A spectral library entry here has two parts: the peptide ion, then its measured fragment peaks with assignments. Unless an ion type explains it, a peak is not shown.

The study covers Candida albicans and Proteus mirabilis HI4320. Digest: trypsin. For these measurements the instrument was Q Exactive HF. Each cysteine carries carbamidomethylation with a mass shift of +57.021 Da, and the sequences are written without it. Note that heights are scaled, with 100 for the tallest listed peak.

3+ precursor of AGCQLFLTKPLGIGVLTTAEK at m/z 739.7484
120.0810	48	immonium F
129.0653	15	b2
129.1024	100	y1-18
130.0865	21	y1-17
133.0430	48	immonium C(cam)
147.1127	26	y1
258.1431	10	y2-18
268.1637	13	PLG internal
276.1552	9	y2
289.0969	49	b3
448.2365	17	y4
549.2860	18	y5
662.3701	13	y6
818.4598	27	y8
988.5621	13	y10
1198.6891	29	y12
Confidence in the match: 0.99